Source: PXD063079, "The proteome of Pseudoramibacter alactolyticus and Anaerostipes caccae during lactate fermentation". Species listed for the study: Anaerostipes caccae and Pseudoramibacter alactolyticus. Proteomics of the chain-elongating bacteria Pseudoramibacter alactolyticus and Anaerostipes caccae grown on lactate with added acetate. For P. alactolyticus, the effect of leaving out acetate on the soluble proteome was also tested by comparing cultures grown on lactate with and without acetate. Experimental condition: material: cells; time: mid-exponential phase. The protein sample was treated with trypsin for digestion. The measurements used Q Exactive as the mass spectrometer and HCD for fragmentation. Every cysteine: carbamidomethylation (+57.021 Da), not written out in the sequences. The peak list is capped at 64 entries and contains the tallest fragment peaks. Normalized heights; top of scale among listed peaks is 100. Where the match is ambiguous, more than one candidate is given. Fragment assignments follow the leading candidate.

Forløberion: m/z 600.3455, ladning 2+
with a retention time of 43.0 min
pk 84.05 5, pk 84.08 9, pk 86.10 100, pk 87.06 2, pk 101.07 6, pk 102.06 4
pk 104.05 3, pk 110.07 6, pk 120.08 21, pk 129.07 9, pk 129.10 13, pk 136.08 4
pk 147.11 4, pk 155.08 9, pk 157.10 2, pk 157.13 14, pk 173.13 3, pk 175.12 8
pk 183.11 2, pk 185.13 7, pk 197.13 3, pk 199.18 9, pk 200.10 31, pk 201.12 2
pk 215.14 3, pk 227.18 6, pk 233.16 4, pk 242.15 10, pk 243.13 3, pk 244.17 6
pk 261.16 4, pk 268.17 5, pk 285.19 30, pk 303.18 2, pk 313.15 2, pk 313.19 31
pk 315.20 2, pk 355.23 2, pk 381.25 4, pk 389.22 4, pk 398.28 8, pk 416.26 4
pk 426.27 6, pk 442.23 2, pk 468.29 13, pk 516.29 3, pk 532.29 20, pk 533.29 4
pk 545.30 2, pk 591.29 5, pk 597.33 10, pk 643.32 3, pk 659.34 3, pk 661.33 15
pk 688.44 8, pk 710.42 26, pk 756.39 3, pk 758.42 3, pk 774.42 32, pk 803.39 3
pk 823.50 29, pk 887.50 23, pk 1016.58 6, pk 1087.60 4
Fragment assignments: 84.05 E-H2O immonium, 86.10 L/I immonium, 101.07 a2+, 102.06 E immonium, 104.05 M immonium, 129.07 b2+, 157.13 AI-CO internal, 175.12 y1+, 185.13 AI internal, 199.18 II-CO internal, 200.10 b3+, 215.14 LE-CO internal, 227.18 II internal, 242.15 GAI internal, 243.13 LE internal, 285.19 a4+, 313.19 b4+, 355.23 GAII internal, 398.28 a5+, 426.27 b5+, 468.29 y4-CH4SO+, 532.29 y4+, 597.33 y5-CH4SO+, 643.32 y5-H2O+, 661.33 y5+, 710.42 y6-CH4SO+, 774.42 y6+, 823.50 y7-CH4SO+, 887.50 y7+
First choice: AGAIILEPIM[+15.9949]R (0.99)
Molecular formula: C53H94N14O15S
Matched intensity: 74%
Bond coverage: 7 of 10
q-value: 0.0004
Residues whose order the peaks leave open: A1-G2, P8-M10